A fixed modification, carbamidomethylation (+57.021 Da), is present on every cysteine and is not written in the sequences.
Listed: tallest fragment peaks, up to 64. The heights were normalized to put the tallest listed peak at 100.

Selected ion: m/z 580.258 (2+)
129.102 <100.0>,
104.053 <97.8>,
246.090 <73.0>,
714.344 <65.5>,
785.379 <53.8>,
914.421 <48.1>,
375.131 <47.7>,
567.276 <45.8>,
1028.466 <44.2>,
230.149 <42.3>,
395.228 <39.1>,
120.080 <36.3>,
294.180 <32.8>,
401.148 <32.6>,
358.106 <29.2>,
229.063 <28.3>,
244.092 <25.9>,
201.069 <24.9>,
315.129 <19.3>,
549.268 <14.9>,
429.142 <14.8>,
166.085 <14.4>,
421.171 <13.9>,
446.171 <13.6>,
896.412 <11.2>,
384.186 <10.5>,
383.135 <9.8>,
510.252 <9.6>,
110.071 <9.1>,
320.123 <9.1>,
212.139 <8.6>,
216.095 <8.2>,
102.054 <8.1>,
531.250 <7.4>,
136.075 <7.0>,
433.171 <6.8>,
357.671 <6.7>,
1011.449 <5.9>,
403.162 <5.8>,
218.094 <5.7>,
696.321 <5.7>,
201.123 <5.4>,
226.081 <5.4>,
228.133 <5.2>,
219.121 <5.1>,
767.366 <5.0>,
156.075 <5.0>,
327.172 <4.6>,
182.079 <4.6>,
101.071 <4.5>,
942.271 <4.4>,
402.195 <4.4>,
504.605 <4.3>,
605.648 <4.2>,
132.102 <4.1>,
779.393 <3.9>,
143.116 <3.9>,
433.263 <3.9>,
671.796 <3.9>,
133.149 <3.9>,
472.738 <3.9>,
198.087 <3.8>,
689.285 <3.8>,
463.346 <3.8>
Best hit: MNEAFGDTKF
Confidence: firm
Could also be: none
Modified residues: none | Elemental formula: C51H74N12O17S | Calculated monoisotopic mass: 1158.5016 Da | Intensity explained: 75% | Neutral mass: 1158.501 Da
Peak labels:
129.102 <100.0> n/a,
104.053 <97.8> imm M,
246.090 <73.0> b2,
714.344 <65.5> y6,
785.379 <53.8> y7,
914.421 <48.1> y8,
375.131 <47.7> b3,
567.276 <45.8> y5,
1028.466 <44.2> y9,
230.149 <42.3> internal-TK,
395.228 <39.1> y3,
120.080 <36.3> imm F,
294.180 <32.8> y2,
401.148 <32.6> n/a,
358.106 <29.2> b3-17,
229.063 <28.3> b2-17,
244.092 <25.9> internal-NE,
201.069 <24.9> n/a,
315.129 <19.3> internal-NEA,
549.268 <14.9> y5-18,
429.142 <14.8> b4-17,
166.085 <14.4> y1,
421.171 <13.9> internal-FGDT,
446.171 <13.6> b4,
896.412 <11.2> y8-18,
384.186 <10.5> y7-18^2+,
383.135 <9.8> n/a,
510.252 <9.6> y4,
110.071 <9.1> n/a,
320.123 <9.1> internal-FGD,
212.139 <8.6> internal-TK-18,
216.095 <8.2> internal-NE-28,
102.054 <8.1> imm E,
531.250 <7.4> n/a,
136.075 <7.0> n/a,
433.171 <6.8> n/a,
357.671 <6.7> y6^2+,
1011.449 <5.9> n/a,
403.162 <5.8> n/a,
218.094 <5.7> a2,
696.321 <5.7> n/a,
201.123 <5.4> n/a,
226.081 <5.4> internal-NE-18,
228.133 <5.2> n/a,
219.121 <5.1> n/a,
767.366 <5.0> y7-18,
156.075 <5.0> n/a,
327.172 <4.6> n/a,
182.079 <4.6> n/a,
101.071 <4.5> n/a,
942.271 <4.4> n/a,
402.195 <4.4> internal-GDTK,
504.605 <4.3> n/a,
605.648 <4.2> n/a,
132.102 <4.1> n/a,
779.393 <3.9> n/a,
143.116 <3.9> n/a,
433.263 <3.9> n/a,
671.796 <3.9> n/a,
133.149 <3.9> n/a,
472.738 <3.9> n/a,
198.087 <3.8> n/a,
689.285 <3.8> n/a,
463.346 <3.8> n/a

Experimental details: The analysed material came from Homo sapiens. The peptide ions were fragmented by HCD.